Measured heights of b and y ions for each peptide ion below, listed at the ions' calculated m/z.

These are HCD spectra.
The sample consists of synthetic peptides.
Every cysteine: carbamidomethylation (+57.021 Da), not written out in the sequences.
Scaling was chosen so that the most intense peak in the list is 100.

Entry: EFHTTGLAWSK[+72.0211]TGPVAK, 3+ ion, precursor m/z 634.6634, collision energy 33
x 147.1128 h 22 annotation y1
x 159.1128 h 1 annotation y3++
x 207.6392 h 1 annotation y4++
x 218.1499 h 36 annotation y2
x 277.1183 h 1 annotation b2
x 286.6738 h 1 annotation y6++
x 317.2183 h 3 annotation y3
x 386.7318 h 7 annotation y7++
x 414.1772 h 23 annotation b3
x 414.2711 h 30 annotation y4
x 429.2112 h 1 annotation b8++
x 430.2478 h 7 annotation y8++
x 471.2926 h 57 annotation y5
x 515.2249 h 11 annotation b4
x 522.2509 h 2 annotation b9++
x 523.2875 h 6 annotation y9++
x 572.3402 h 98 annotation y6
x 616.2725 h 6 annotation b5
x 673.2940 h 23 annotation b6
x 772.4564 h 48 annotation y7
x 786.3781 h 46 annotation b7
x 793.3859 h 1 annotation b14++
x 857.4152 h 72 annotation b8
x 859.4883 h 100 annotation y8
x 1043.4945 h 12 annotation b9
x 1045.5676 h 19 annotation y9
x 1116.6047 h 3 annotation y10
x 1130.5265 h 9 annotation b10

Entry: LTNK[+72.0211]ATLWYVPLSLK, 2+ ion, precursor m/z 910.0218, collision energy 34
x 147.1128 h 8 annotation y1
x 215.1390 h 5 annotation b2
x 260.1969 h 5 annotation y2
x 329.1819 h 4 annotation b3
x 347.2289 h 16 annotation y3
x 460.3130 h 3 annotation y4
x 529.2980 h 10 annotation b4
x 557.3657 h 100 annotation y5
x 600.3351 h 4 annotation b5
x 656.4341 h 16 annotation y6
x 701.3828 h 1 annotation b6
x 780.4271 h 1 annotation b13++
x 814.4669 h 2 annotation b7
x 819.4974 h 12 annotation y7
x 1000.5462 h 2 annotation b8
x 1005.5768 h 19 annotation y8
x 1118.6609 h 8 annotation y9
x 1219.7085 h 14 annotation y10
x 1290.7456 h 13 annotation y11
x 1490.8617 h 2 annotation y12

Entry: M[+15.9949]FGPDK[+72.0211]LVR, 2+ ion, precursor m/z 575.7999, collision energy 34
x 175.1190 h 54 annotation y1
x 274.1874 h 11 annotation y2
x 295.1111 h 23 annotation b2
x 352.1326 h 13 annotation b3
x 387.2714 h 9 annotation y3
x 400.2372 h 14 annotation y6++
x 428.7480 h 6 annotation y7++
x 587.3875 h 30 annotation y4
x 702.4145 h 12 annotation y5
x 799.4672 h 52 annotation y6
x 856.4887 h 100 annotation y7
x 1003.5571 h 19 annotation y8

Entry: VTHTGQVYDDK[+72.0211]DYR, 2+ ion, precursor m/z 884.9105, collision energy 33
x 175.1190 h 53 annotation y1
x 338.1823 h 100 annotation y2
x 653.3253 h 16 annotation y4
x 768.3522 h 18 annotation y5
x 784.8524 h 15 annotation y12++
x 835.3763 h 14 annotation y13++
x 883.3792 h 19 annotation y6
x 1046.4425 h 32 annotation y7
x 1145.5110 h 24 annotation y8
x 1330.5909 h 53 annotation y10
x 1431.6387 h 45 annotation y11

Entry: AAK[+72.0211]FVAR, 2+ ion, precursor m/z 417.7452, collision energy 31
x 143.0815 h 28 annotation b2
x 175.1190 h 19 annotation y1
x 246.1561 h 21 annotation y2
x 246.6501 h 1 annotation y4++
x 295.1708 h 1 annotation b5++
x 343.1976 h 36 annotation b3
x 345.2245 h 35 annotation y3
x 346.7081 h 33 annotation y5++
x 382.2267 h 11 annotation y6++
x 490.2660 h 2 annotation b4
x 492.2929 h 100 annotation y4
x 589.3344 h 1 annotation b5
x 660.3715 h 1 annotation b6
x 692.4090 h 60 annotation y5
x 763.4461 h 11 annotation y6

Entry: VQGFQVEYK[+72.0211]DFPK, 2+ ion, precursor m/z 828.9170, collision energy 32
x 147.1128 h 14 annotation y1
x 228.1343 h 100 annotation b2
x 244.1656 h 35 annotation y2
x 285.1557 h 42 annotation b3
x 391.2340 h 26 annotation y3
x 432.2242 h 18 annotation b4
x 435.2238 h 6 annotation y6++
x 506.2609 h 15 annotation y4
x 560.2827 h 13 annotation b5
x 613.3086 h 3 annotation y9++
x 659.3511 h 4 annotation b6
x 706.3770 h 18 annotation y5
x 707.3379 h 7 annotation b11++
x 779.3828 h 1 annotation y12++
x 788.3937 h 2 annotation b7
x 869.4404 h 23 annotation y6
x 951.4570 h 5 annotation b8
x 998.4829 h 49 annotation y7
x 1097.5514 h 41 annotation y8
x 1225.6100 h 21 annotation y9
x 1266.6001 h 4 annotation b10
x 1372.6783 h 8 annotation y10
x 1413.6685 h 4 annotation b11
x 1429.6998 h 46 annotation y11

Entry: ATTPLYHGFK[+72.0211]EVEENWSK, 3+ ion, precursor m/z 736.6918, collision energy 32
x 147.1128 h 100 annotation y1
x 173.0921 h 52 annotation b2
x 234.1448 h 38 annotation y2
x 274.1397 h 14 annotation b3
x 332.1585 h 10 annotation y5++
x 371.1925 h 4 annotation b4
x 420.2242 h 33 annotation y3
x 484.2766 h 5 annotation b5
x 534.2671 h 25 annotation y4
x 647.3399 h 6 annotation b6
x 659.3273 h 23 annotation b11++
x 663.3097 h 24 annotation y5
x 773.3828 h 2 annotation b13++
x 781.3677 h 22 annotation y12++
x 784.3988 h 13 annotation b7
x 792.3522 h 37 annotation y6
x 841.4203 h 1 annotation b8
x 862.8994 h 1 annotation y13++
x 891.4207 h 40 annotation y7
x 967.9678 h 77 annotation y15++
x 988.4887 h 5 annotation b9
x 1018.4916 h 7 annotation y16++
x 1020.4633 h 36 annotation y8
x 1220.5793 h 5 annotation y9
x 1424.6692 h 13 annotation y11
x 1545.7584 h 2 annotation b13

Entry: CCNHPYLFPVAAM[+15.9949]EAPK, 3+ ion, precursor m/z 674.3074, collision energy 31
x 147.1128 h 38 annotation y1
x 244.1656 h 100 annotation y2
x 296.1440 h 1 annotation y5++
x 315.2027 h 13 annotation y3
x 435.1115 h 6 annotation b3
x 444.2453 h 12 annotation y4
x 465.2417 h 55 annotation y9++
x 538.7759 h 2 annotation y10++
x 546.7231 h 3 annotation b8++
x 591.2807 h 13 annotation y5
x 662.3178 h 18 annotation y6
x 733.3549 h 71 annotation y7
x 789.3386 h 1 annotation b13++
x 832.4233 h 40 annotation y8
x 929.4761 h 54 annotation y9

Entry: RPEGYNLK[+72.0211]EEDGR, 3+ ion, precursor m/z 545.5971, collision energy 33
x 175.1190 h 100 annotation y1
x 232.1404 h 29 annotation y2
x 254.1611 h 3 annotation b2
x 302.1479 h 1 annotation b5++
x 347.1674 h 11 annotation y3
x 359.1694 h 2 annotation b6++
x 383.2037 h 4 annotation b3
x 403.1880 h 4 annotation y6++
x 415.7114 h 1 annotation b7++
x 440.2252 h 7 annotation b4
x 459.7300 h 1 annotation y7++
x 476.2100 h 20 annotation y4
x 515.7695 h 1 annotation b8++
x 603.2885 h 13 annotation b5
x 605.2526 h 73 annotation y5
x 717.3315 h 38 annotation b6
x 805.3687 h 35 annotation y6
x 830.4155 h 24 annotation b7
x 918.4527 h 5 annotation y7
x 1030.5316 h 3 annotation b8
x 1032.4956 h 1 annotation y8

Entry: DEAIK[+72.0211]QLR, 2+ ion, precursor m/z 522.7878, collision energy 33
x 175.1190 h 68 annotation y1
x 245.0768 h 74 annotation b2
x 288.2030 h 42 annotation y2
x 308.6925 h 8 annotation y4++
x 316.1139 h 37 annotation b3
x 365.2345 h 9 annotation y5++
x 416.2616 h 34 annotation y3
x 616.3777 h 100 annotation y4
x 729.4617 h 48 annotation y5
x 800.4988 h 60 annotation y6

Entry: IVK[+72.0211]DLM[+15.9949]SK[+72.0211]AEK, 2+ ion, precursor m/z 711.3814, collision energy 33
x 147.1128 h 22 annotation y1
x 213.1598 h 28 annotation b2
x 276.1554 h 12 annotation y2
x 347.1925 h 22 annotation y3
x 413.2758 h 24 annotation b3
x 528.3028 h 11 annotation b4
x 547.3086 h 13 annotation y4
x 573.8074 h 6 annotation b9++
x 605.3052 h 39 annotation y9++
x 634.3406 h 38 annotation y5
x 641.3868 h 2 annotation b5
x 654.8394 h 13 annotation y10++
x 781.3760 h 32 annotation y6
x 894.4601 h 49 annotation y7
x 1009.4871 h 100 annotation y8
x 1075.5704 h 2 annotation b8
x 1146.6075 h 34 annotation b9
x 1209.6031 h 98 annotation y9
x 1308.6715 h 12 annotation y10

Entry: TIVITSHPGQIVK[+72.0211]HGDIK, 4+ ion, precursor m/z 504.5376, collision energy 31
x 147.1128 h 40 annotation y1
x 215.1390 h 100 annotation b2
x 260.1969 h 92 annotation y2
x 285.1557 h 6 annotation y5++
x 314.2074 h 15 annotation b3
x 375.2238 h 5 annotation y3
x 385.2138 h 3 annotation y6++
x 421.9067 h 1 annotation y11+++
x 427.2915 h 1 annotation b4
x 432.2453 h 16 annotation y4
x 434.7480 h 6 annotation y7++
x 453.7558 h 1 annotation b9++
x 467.5930 h 6 annotation y12+++
x 491.2900 h 2 annotation y8++
x 496.6037 h 4 annotation y13+++
x 530.2863 h 22 annotation y14+++
x 555.3193 h 1 annotation y9++
x 567.9810 h 15 annotation y15+++
x 569.3042 h 26 annotation y5
x 583.8300 h 5 annotation y10++
x 601.0037 h 13 annotation y16+++
x 632.3564 h 47 annotation y11++
x 700.8859 h 14 annotation y12++
x 744.4019 h 12 annotation y13++
x 769.4203 h 22 annotation y6
x 792.4489 h 1 annotation b14++
x 794.9257 h 82 annotation y14++
x 851.4678 h 21 annotation y15++
x 868.4887 h 10 annotation y7
x 878.4730 h 1 annotation b16++
x 981.5728 h 3 annotation y8
x 1109.6313 h 1 annotation y9
x 1147.6470 h 1 annotation b11
x 1166.6528 h 5 annotation y10
x 1263.7056 h 24 annotation y11